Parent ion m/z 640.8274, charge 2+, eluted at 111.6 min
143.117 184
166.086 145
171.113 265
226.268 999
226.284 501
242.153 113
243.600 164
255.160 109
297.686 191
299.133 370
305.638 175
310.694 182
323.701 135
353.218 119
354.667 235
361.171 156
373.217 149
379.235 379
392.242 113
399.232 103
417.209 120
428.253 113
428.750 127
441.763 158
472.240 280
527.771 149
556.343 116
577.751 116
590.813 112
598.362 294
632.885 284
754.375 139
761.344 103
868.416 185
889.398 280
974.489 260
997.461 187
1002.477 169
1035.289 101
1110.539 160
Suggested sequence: AVIENPDQLLF plus a sodium ion in place of a proton (+21.982 Da), site not determined (confidence 0.90)
Protein match: Dihydrolipoamide acetyltransferase component of pyruvate dehydrogenase complex (CHLRE_03g158900v5, A0A2K3DW88)
Protein's organism: Chlamydomonas reinhardtii
Observed mass: 1279.640 Da
Ion assignments: [(166.086, "y(1)+"), (754.375, "y(6)+"), (868.416, "y(7)+"), (997.461, "y(8)+"), (1110.539, "y(9)+"), (171.113, "b(2)+"), (761.344, "b(7)+"), (889.398, "b(8)+"), (1002.477, "b(9)+"), (143.117, "a(2)+"), (974.489, "a(9)+")]

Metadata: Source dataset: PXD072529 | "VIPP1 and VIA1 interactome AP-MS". The study's record names Synechocystis sp. PCC 6803 and Chlamydomonas reinhardtii. Sample details: extract: co-immunoprecipitation eluate, in-gel trypsin digest. Peptides were produced with trypsin as the protease. Fragment ions were generated by HCD.